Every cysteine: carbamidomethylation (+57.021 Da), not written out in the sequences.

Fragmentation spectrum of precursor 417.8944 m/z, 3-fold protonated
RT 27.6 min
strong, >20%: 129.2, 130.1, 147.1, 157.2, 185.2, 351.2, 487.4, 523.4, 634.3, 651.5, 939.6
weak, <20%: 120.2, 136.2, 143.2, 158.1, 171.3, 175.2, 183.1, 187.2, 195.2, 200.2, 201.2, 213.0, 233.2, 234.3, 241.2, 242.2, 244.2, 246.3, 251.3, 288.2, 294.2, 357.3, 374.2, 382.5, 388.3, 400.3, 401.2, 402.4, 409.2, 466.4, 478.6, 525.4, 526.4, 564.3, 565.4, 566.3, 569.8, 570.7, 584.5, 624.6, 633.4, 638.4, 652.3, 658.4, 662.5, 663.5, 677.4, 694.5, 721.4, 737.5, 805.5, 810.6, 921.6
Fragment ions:
mz,ion
157.2,a2
129.2,y1-H2O
147.1,y1
185.2,b2
939.6,y8
487.4,y4
246.3,y2
810.6,y7
624.6,y5
569.8,y10++
357.3,y3-NH3
Best hit: LAQEGEHLQVK, probability 99%
Elemental formula: C54H90N16O18; Share of listed intensity explained: 34%; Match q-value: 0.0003; Measured neutral mass: 1250.661 Da

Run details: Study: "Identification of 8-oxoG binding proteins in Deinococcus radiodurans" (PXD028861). In terms of species, the sample is from Deinococcus radiodurans R1 = ATCC 13939 = DSM 20539. Conditions of this sample: strain: R1 (ATCC 13939); material: whole-cell lysate; genotype: wild type; treatment: 8-oxoG-modified RNA bait; medium: TGY; time: harvested at OD600 0.8; extract: RNA affinity pull-down eluate. enzyme=trypsin. The fragments were produced by HCD. Fragment masses are of low resolution, good to about 0.5 m/z.